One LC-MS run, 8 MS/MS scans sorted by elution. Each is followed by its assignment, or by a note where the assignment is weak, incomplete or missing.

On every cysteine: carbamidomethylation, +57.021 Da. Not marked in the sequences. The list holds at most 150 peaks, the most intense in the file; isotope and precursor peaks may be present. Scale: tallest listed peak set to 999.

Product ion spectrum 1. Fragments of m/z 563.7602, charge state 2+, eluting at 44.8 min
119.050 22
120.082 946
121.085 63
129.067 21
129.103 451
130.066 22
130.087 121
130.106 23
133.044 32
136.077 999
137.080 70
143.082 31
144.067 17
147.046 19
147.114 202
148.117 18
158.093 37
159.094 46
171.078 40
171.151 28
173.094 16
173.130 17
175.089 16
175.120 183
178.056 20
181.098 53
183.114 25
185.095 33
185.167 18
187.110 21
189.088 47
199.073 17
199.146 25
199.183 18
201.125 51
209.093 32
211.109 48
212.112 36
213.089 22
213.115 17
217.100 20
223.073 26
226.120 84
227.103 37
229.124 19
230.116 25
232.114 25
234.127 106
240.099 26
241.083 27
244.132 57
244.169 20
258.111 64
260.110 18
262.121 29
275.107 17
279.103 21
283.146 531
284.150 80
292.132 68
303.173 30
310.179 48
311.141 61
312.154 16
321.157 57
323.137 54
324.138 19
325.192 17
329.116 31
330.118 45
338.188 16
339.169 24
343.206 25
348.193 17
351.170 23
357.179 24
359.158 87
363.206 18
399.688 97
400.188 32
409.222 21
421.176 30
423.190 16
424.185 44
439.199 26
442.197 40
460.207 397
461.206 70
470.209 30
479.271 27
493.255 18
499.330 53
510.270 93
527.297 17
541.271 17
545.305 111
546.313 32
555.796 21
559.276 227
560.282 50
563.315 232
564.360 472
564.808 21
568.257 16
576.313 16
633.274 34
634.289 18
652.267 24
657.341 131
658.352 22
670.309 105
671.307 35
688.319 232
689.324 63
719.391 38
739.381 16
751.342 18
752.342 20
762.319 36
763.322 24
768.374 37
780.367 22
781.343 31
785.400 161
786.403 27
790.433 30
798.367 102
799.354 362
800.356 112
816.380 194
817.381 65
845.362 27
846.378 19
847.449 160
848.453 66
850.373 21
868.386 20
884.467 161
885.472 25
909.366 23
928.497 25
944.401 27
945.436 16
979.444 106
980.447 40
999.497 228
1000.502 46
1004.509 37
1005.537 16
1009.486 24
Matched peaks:
m/z 120.082: imm(F)
m/z 121.085: imm(F) isotope
m/z 129.103: y1-H2O
m/z 130.087: y1-NH3
m/z 130.106: y1-H2O isotope
m/z 136.077: imm(Y)
m/z 137.080: imm(Y) isotope
m/z 147.114: y1
m/z 148.117: y1 isotope
m/z 173.130: internal-VT-CO
m/z 183.114: internal-VT-H2O
m/z 201.125: internal-VT
m/z 226.120: y2-H2O
m/z 227.103: y2-NH3
m/z 230.116: internal-QE-CO
m/z 240.099: internal-QE-H2O
m/z 244.132: y2
m/z 258.111: internal-QE
m/z 283.146: a2
m/z 284.150: a2 isotope
m/z 292.132: internal-YQ
m/z 311.141: b2
m/z 339.169: internal-QEV-H2O
m/z 357.179: internal-QEV
m/z 359.158: y3
m/z 399.688: y7-H2O++
m/z 400.188: y7-H2O++ isotope
m/z 421.176: internal-YQE
m/z 439.199: b3
m/z 442.197: y4-H2O
m/z 460.207: y4
m/z 461.206: y4 isotope
m/z 559.276: y5
m/z 560.282: y5 isotope
m/z 670.309: y6-H2O
m/z 671.307: y6-H2O isotope
m/z 688.319: y6
m/z 689.324: y6 isotope
m/z 798.367: y7-H2O
m/z 799.354: y7-NH3
m/z 800.356: y7-NH3 isotope
m/z 816.380: y7
m/z 817.381: y7 isotope
m/z 979.444: y8
m/z 980.447: y8 isotope
Plausible peptides:
1. FYQEVTDD[Dehydrated]K	strong, 85%
2. another sequence or form	very weak, 15%
Molecular formula: C51H71N11O18
Measured neutral mass: 1125.506 Da
Residues whose order the peaks leave open: none

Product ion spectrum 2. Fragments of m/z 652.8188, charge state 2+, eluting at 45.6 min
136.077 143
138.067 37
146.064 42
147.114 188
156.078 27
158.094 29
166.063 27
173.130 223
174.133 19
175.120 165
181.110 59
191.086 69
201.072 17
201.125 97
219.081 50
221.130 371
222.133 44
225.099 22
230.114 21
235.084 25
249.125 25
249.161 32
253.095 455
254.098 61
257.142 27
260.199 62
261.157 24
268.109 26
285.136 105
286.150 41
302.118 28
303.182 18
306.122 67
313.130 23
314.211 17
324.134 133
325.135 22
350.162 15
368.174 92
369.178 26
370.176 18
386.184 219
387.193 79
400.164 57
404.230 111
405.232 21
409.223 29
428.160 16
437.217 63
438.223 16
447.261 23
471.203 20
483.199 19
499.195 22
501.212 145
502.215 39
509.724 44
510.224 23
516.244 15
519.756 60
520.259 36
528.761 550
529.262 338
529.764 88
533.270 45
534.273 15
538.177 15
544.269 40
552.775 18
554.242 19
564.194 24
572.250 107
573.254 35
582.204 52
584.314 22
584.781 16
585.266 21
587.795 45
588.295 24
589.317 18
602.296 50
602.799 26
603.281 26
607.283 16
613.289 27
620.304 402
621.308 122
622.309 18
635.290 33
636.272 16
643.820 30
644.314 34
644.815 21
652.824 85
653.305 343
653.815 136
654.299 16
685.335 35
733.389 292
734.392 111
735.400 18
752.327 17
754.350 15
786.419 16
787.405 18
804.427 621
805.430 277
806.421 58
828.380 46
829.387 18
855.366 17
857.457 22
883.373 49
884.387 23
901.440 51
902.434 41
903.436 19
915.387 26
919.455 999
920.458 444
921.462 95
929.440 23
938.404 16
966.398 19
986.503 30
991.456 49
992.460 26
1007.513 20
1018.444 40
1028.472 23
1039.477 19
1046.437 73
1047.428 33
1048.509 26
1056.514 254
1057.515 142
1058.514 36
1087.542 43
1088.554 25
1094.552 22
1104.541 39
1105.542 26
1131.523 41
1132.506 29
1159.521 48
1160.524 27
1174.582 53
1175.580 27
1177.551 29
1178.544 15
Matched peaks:
m/z 158.094: y1-NH3
m/z 173.130: internal-IS-CO
m/z 174.133: internal-IS-CO isotope
m/z 175.120: y1
m/z 201.125: internal-IS
m/z 221.130: a2
m/z 222.133: a2 isotope
m/z 225.099: internal-HD-CO
m/z 230.114: internal-TQ
m/z 249.125: b2
m/z 253.095: internal-HD
m/z 254.098: internal-HD isotope
m/z 257.142: internal-FH-CO
m/z 285.136: internal-FH
m/z 286.150: y2-NH3
m/z 303.182: y2
m/z 324.134: internal-HDA
m/z 325.135: internal-HDA isotope
m/z 368.174: b3-H2O
m/z 369.178: b3-H2O isotope
m/z 386.184: b3
m/z 387.193: internal-DAIS
m/z 400.164: internal-FHD
m/z 404.230: y3
m/z 405.232: y3 isotope
m/z 437.217: internal-HDAI
m/z 438.223: internal-HDAI isotope
m/z 471.203: internal-FHDA
m/z 483.199: b4-H2O
m/z 501.212: b4
m/z 502.215: b4 isotope
m/z 516.244: y4-NH3
m/z 519.756: y9-H2O++
m/z 520.259: y9-H2O++ isotope
m/z 528.761: y9++
m/z 529.262: y9++ isotope
m/z 529.764: y9++ 2nd isotope
m/z 533.270: y4
m/z 534.273: y4 isotope
m/z 554.242: b5-H2O
m/z 572.250: b5
m/z 573.254: b5 isotope
m/z 602.296: y10++
m/z 602.799: y10++ isotope
m/z 603.281: y5-NH3
m/z 620.304: y5
m/z 621.308: y5 isotope
m/z 622.309: y5 2nd isotope
m/z 643.820: p-H2O++
m/z 652.824: p++
m/z 685.335: b6
m/z 733.389: y6
m/z 734.392: y6 isotope
m/z 735.400: y6 2nd isotope
m/z 754.350: b7-H2O
m/z 786.419: y7-H2O
m/z 787.405: y7-NH3
m/z 804.427: y7
m/z 805.430: y7 isotope
m/z 901.440: y8-H2O
m/z 919.455: y8
m/z 920.458: y8 isotope
m/z 921.462: y8 2nd isotope
m/z 1056.514: y9
m/z 1057.515: y9 isotope
m/z 1058.514: y9 2nd isotope
Plausible peptides:
1. TFHDAISETQR	very strong, 99%
Molecular formula: C55H85N17O20
Measured neutral mass: 1303.623 Da
Residues whose order the peaks leave open: none

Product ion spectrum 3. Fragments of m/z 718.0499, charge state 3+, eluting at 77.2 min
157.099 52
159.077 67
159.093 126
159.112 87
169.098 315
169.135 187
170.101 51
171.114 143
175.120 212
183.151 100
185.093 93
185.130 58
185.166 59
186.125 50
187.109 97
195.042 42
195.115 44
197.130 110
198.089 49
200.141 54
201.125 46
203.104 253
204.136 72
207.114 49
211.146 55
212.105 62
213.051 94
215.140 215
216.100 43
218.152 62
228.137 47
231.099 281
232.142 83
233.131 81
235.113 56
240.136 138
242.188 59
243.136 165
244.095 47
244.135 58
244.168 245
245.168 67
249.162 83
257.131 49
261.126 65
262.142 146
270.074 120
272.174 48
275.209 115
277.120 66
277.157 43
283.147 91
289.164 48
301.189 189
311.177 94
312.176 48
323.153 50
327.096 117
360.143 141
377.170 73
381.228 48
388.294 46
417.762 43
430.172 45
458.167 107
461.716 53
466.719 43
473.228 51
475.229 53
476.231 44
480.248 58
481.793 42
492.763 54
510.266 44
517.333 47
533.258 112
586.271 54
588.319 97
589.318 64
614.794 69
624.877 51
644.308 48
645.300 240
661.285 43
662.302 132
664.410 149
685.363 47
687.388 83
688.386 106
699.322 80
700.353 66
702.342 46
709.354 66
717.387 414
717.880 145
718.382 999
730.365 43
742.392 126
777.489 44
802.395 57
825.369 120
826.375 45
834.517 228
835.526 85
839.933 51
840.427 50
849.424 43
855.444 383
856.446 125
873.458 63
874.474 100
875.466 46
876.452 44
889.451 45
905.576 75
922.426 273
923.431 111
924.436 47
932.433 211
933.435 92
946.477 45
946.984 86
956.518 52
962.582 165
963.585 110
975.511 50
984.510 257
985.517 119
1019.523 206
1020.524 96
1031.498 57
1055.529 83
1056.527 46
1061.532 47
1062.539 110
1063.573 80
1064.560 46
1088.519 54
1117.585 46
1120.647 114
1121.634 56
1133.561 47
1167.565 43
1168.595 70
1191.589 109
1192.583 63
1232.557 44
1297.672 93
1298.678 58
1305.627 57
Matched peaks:
m/z 203.104: a2
m/z 231.099: b2
m/z 275.209: y2
m/z 360.143: b3
m/z 388.294: y3
m/z 417.762: y7++
m/z 466.719: b8++
m/z 473.228: b4
m/z 481.793: y9++
m/z 517.333: y4
m/z 614.794: b12-H2O++
m/z 664.410: y5
m/z 730.365: b6
m/z 777.489: y6
m/z 834.517: y7
m/z 835.526: y7 isotope
m/z 932.433: b8
m/z 933.435: b8 isotope
m/z 962.582: y9
m/z 963.585: y9 isotope
m/z 1031.498: b9
m/z 1088.519: b10
m/z 1120.647: y11
Plausible peptides:
1. TEELKESDVGTGAGLFEIKK via the M+1 peak	very strong, 99%
Molecular formula: C94H155N23O34
Measured neutral mass: 2151.128 Da (M+1 peak)
Residues whose order the peaks leave open: T1-E2, K5-E6, S7-D8, G12-A13

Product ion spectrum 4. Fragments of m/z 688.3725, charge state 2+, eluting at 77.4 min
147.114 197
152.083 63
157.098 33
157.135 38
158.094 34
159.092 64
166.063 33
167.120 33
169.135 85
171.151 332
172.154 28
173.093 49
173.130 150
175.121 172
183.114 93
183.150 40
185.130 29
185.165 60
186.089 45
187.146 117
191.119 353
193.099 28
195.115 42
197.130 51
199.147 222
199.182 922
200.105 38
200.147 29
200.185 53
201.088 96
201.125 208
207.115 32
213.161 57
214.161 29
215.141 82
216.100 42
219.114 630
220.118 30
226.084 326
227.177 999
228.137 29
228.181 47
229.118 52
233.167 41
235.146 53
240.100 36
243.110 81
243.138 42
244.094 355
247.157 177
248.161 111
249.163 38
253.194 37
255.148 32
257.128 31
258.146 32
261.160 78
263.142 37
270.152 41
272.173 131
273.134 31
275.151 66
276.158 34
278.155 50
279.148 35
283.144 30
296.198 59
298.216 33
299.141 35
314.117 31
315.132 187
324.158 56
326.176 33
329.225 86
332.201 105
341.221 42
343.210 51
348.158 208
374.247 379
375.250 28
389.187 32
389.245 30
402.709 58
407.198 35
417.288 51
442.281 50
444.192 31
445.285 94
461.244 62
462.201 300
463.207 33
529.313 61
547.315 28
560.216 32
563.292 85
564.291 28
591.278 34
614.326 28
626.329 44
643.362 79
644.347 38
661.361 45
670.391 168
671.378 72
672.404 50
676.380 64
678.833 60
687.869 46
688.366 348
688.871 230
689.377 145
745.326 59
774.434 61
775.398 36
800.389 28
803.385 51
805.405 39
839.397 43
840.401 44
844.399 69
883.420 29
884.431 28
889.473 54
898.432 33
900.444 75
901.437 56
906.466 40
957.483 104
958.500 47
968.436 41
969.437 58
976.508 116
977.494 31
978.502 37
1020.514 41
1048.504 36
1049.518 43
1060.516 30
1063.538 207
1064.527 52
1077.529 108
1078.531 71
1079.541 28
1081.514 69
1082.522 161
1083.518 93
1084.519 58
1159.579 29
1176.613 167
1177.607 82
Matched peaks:
m/z 147.114: y1
m/z 171.151: a2
m/z 172.154: a2 isotope
m/z 199.147: b2
m/z 278.155: y2
m/z 298.216: b3
m/z 389.187: y3-H2O
m/z 407.198: y3
m/z 563.292: y5
m/z 564.291: y5 isotope
m/z 676.380: y6
m/z 687.869: p++
m/z 688.366: p++ isotope
m/z 688.871: p++ 2nd isotope
m/z 689.377: p++ 3rd isotope
m/z 805.405: y7
m/z 906.466: y8
m/z 1020.514: y9
m/z 1060.516: y10-NH3
m/z 1077.529: y10
m/z 1078.531: y10 isotope
m/z 1079.541: y10 2nd isotope
m/z 1159.579: y11-NH3
m/z 1176.613: y11
m/z 1177.607: y11 isotope
Plausible peptides:
1. VVVGNTEIGVEMK via the M+1 peak	strong, 90%
Molecular formula: C59H103N15O20S
Measured neutral mass: 1374.730 Da (M+1 peak)
Residues whose order the peaks leave open: G9-V10

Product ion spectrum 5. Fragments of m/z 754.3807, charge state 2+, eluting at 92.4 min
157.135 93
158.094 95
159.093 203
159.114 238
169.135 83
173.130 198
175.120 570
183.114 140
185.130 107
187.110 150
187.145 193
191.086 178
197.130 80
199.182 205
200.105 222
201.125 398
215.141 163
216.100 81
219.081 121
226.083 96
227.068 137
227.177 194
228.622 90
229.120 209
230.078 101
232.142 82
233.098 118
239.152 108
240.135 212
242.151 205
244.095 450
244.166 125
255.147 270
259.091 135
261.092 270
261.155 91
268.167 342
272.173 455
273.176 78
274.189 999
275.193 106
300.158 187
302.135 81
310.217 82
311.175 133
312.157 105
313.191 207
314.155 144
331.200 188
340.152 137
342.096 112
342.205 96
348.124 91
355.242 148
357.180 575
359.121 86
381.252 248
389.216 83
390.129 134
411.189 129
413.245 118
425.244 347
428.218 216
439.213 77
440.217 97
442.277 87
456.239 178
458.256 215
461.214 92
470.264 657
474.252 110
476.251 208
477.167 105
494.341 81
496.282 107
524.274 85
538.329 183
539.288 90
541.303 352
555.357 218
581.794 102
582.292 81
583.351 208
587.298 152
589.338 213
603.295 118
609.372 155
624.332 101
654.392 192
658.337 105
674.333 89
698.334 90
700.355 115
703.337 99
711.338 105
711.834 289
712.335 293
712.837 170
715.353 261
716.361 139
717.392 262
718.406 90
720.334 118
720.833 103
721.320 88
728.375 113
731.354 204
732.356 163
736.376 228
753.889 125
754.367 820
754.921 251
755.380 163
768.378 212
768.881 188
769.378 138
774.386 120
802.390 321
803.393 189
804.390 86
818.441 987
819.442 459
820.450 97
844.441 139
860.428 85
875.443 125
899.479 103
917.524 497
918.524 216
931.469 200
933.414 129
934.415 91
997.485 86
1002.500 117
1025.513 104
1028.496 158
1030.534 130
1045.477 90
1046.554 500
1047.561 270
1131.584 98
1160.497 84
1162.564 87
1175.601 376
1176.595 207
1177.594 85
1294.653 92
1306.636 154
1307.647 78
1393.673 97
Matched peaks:
m/z 158.094: y1-NH3
m/z 173.130: a2
m/z 175.120: y1
m/z 183.114: b2-H2O
m/z 201.125: b2
m/z 274.189: y2
m/z 275.193: y2 isotope
m/z 302.135: internal-SDV
m/z 314.155: b3-H2O
m/z 348.124: internal-SME
m/z 389.216: y3
m/z 461.214: b4
m/z 476.251: y4
m/z 477.167: internal-SMEE
m/z 589.338: y5
m/z 717.392: y6
m/z 818.441: y7
m/z 819.442: y7 isotope
m/z 820.450: y7 2nd isotope
m/z 1046.554: y9
m/z 1047.561: y9 isotope
m/z 1175.601: y10
m/z 1176.595: y10 isotope
m/z 1177.594: y10 2nd isotope
m/z 1306.636: y11
m/z 1307.647: y11 isotope
m/z 1393.673: y12
Plausible peptides:
1. LSMEEVTQLSDVR via the M+1 peak	very strong, 99%
Molecular formula: C62H107N17O24S
Measured neutral mass: 1506.747 Da (M+1 peak)
Residues whose order the peaks leave open: E5-V6

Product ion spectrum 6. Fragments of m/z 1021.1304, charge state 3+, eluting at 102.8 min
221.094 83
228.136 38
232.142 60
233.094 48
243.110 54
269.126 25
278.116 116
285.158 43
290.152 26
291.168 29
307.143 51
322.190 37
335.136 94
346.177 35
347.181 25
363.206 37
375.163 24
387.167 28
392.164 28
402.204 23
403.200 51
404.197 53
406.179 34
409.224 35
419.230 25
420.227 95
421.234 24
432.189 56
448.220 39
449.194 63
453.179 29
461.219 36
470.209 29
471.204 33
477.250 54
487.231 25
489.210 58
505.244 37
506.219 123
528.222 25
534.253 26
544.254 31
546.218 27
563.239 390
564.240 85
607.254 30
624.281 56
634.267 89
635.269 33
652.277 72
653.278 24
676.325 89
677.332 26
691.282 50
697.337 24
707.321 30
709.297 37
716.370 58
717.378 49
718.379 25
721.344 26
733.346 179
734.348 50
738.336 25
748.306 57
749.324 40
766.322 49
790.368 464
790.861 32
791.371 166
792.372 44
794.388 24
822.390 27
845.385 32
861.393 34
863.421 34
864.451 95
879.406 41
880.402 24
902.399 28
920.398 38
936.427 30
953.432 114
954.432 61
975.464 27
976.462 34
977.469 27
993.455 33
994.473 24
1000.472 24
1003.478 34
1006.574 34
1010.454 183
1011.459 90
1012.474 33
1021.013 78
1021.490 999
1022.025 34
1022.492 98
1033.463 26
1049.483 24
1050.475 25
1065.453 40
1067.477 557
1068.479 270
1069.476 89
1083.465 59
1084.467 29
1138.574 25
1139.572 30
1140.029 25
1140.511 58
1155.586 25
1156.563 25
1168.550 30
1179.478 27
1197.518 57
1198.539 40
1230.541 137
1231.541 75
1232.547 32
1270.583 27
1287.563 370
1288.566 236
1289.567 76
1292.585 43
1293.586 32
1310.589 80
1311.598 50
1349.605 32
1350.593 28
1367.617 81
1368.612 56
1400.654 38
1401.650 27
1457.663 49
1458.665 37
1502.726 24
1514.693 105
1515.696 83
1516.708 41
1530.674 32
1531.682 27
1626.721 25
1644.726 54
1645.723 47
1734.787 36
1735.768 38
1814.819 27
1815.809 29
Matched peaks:
m/z 221.094: b2
m/z 228.136: internal-GGL
m/z 232.142: y2
m/z 269.126: internal-GGPG
m/z 278.116: b3
m/z 285.158: internal-GGLG
m/z 307.143: a4
m/z 335.136: b4
m/z 420.227: a5
m/z 421.234: a5 isotope
m/z 432.189: internal-PGYGG
m/z 448.220: b5
m/z 449.194: y4
m/z 477.250: a6
m/z 487.231: b6-H2O
m/z 505.244: b6
m/z 506.219: y5
m/z 546.218: y6-NH3
m/z 563.239: y6
m/z 564.240: y6 isotope
m/z 676.325: y7
m/z 677.332: y7 isotope
m/z 707.321: b8-H2O
m/z 733.346: y8
m/z 734.348: y8 isotope
m/z 790.368: y9
m/z 791.371: y9 isotope
m/z 792.372: y9 2nd isotope
m/z 861.393: b10-H2O
m/z 879.406: b10
m/z 880.402: b10 isotope
m/z 936.427: b11
m/z 953.432: y10
m/z 954.432: y10 isotope
m/z 1010.454: y11
m/z 1011.459: y11 isotope
m/z 1067.477: y12
m/z 1068.479: y12 isotope
m/z 1069.476: y12 2nd isotope
m/z 1140.029: y25++
m/z 1230.541: y13
m/z 1231.541: y13 isotope
m/z 1232.547: y13 2nd isotope
m/z 1287.563: y14
m/z 1288.566: y14 isotope
m/z 1289.567: y14 2nd isotope
m/z 1400.654: y15
m/z 1401.650: y15 isotope
m/z 1457.663: y16
m/z 1458.665: y16 isotope
m/z 1514.693: y17
m/z 1515.696: y17 isotope
m/z 1516.708: y17 2nd isotope
m/z 1734.787: y19
Plausible peptides:
1. GYGGLGYGGPGYGGLGYGGLGYGGYGGLGGGCGR via the M+1 peak	very strong, 99%
Molecular formula: C136H190N38O42S
Measured neutral mass: 3060.369 Da (M+1 peak)
Residues whose order the peaks leave open: G1-Y2, Y7-G9, Y12-L15, G16-Y17, G31-C32, G33-R34

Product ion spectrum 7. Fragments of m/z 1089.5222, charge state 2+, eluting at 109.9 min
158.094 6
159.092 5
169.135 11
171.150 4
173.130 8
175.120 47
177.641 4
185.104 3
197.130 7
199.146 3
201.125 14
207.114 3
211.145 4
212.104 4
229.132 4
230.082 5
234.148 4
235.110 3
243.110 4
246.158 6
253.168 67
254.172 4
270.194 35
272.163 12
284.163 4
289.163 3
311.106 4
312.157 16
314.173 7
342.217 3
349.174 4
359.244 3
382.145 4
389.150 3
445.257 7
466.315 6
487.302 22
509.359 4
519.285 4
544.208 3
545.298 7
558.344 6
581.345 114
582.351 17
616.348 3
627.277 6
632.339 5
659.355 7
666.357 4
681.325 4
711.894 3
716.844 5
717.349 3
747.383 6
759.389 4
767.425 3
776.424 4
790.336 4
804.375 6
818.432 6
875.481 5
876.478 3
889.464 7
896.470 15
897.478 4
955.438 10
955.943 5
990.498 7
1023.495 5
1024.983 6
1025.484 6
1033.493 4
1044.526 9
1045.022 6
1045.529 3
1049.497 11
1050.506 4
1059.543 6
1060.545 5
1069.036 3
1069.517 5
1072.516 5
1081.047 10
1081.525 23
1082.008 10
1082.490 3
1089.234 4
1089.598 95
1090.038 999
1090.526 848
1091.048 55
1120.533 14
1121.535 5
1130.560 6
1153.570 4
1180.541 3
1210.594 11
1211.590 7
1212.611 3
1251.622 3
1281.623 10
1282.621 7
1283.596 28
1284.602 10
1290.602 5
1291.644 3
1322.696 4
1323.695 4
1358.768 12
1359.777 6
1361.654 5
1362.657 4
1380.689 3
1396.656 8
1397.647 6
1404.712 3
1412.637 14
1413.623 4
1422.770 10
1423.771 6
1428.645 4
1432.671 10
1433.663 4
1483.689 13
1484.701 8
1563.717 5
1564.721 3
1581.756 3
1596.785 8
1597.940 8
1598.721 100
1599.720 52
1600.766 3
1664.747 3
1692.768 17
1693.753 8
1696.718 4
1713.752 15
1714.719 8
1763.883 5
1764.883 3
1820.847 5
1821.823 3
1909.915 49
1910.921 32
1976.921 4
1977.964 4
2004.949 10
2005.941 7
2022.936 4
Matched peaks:
m/z 158.094: y1-NH3
m/z 159.092: imm(W)
m/z 173.130: a2
m/z 175.120: y1
m/z 201.125: b2
m/z 272.163: b3
m/z 445.257: y4
m/z 558.344: y5
m/z 759.389: y6-NH3
m/z 875.481: y7
m/z 876.478: y7 isotope
m/z 990.498: y8
m/z 1153.570: y9
m/z 1210.594: y10
m/z 1211.590: y10 isotope
m/z 1281.623: y11
m/z 1282.621: y11 isotope
m/z 1396.656: y12
m/z 1483.689: y13
m/z 1484.701: y13 isotope
m/z 1596.785: y14
Plausible peptides:
1. SLAYM[Oxidation]LSDAGYDVW[Dioxidation]LGNVR	strong, 90%
Molecular formula: C96H144N24O32S
Measured neutral mass: 2177.030 Da
Residues whose order the peaks leave open: S1-L2, Y4-M5, V13-W14, G16-V18

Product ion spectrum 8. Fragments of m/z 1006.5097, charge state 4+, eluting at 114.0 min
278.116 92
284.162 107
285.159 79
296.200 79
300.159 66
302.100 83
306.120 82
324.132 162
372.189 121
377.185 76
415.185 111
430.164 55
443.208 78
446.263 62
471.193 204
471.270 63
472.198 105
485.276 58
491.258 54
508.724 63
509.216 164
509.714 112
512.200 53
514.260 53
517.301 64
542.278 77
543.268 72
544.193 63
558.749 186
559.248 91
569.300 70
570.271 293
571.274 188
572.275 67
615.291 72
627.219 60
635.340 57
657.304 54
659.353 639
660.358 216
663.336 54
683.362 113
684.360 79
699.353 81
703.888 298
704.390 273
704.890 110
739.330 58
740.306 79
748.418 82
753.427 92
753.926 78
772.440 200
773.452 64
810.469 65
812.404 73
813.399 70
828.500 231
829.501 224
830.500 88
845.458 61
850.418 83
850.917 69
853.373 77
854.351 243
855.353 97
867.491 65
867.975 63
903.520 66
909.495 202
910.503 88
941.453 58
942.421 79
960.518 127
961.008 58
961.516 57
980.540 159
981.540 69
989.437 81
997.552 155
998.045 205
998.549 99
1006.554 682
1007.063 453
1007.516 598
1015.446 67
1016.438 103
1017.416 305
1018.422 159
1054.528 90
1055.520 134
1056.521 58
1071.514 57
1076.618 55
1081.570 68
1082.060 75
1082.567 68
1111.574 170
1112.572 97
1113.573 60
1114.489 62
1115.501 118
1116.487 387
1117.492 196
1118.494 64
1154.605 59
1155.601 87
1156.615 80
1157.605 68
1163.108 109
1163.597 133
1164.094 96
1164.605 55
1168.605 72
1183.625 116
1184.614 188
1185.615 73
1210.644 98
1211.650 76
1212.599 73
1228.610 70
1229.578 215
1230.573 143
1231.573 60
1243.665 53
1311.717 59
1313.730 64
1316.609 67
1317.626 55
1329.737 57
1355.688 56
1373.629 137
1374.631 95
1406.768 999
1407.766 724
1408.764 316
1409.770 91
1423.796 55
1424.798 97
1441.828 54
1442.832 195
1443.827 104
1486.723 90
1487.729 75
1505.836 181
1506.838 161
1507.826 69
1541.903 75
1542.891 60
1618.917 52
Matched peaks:
m/z 285.159: internal-GIN
m/z 296.200: internal-VPV
m/z 300.159: internal-ADI
m/z 302.100: internal-DAD
m/z 372.189: internal-SGIN
m/z 377.185: internal-NYV
m/z 415.185: internal-DADI
m/z 430.164: internal-QDAD
m/z 491.258: y5
m/z 508.724: b8++
m/z 512.200: b4
m/z 635.340: internal-PVVMAH
m/z 659.353: y7
m/z 660.358: y7 isotope
m/z 683.362: y20+++
m/z 703.888: y14++
m/z 704.390: y14++ isotope
m/z 704.890: y14++ 2nd isotope
m/z 739.330: b6
m/z 753.427: y15++
m/z 753.926: y15++ isotope
m/z 772.440: y8
m/z 853.373: b7
m/z 867.491: y17++
m/z 909.495: y9
m/z 910.503: y9 isotope
m/z 960.518: y19++
m/z 980.540: y10
m/z 981.540: y10 isotope
m/z 1016.438: b8
m/z 1081.570: y21++
m/z 1111.574: y11
m/z 1112.572: y11 isotope
m/z 1113.573: y11 2nd isotope
m/z 1115.501: b9
m/z 1154.605: y22-NH3++
m/z 1163.108: y22++
m/z 1210.644: y12
m/z 1211.650: y12 isotope
m/z 1228.610: b10
m/z 1406.768: y14
m/z 1407.766: y14 isotope
m/z 1408.764: y14 2nd isotope
m/z 1409.770: y14 3rd isotope
m/z 1505.836: y15
m/z 1506.838: y15 isotope
m/z 1618.917: y16
Plausible peptides:
1. HVCN[Deamidated]NLNYVISGINVYNQDADIVPVVMAHLPAGTSAR	moderate, 80%
2. HVCNN[Deamidated]LNYVISGINVYNQDADIVPVVMAHLPAGTSAR	very weak, 15%
Measured neutral mass: 4022.010 Da

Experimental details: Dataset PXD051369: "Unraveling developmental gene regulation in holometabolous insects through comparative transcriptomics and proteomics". The sample material stems from Bombyx mori. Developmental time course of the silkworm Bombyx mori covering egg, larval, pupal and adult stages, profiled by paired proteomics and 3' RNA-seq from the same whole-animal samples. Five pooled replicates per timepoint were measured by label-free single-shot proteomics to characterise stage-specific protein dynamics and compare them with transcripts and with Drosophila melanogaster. Sample conditions: material: whole animal; time: egg, freshly laid (white); stage: egg. Digested with trypsin. Mass spectrometer: Orbitrap Exploris 480. Fragmentation method: HCD.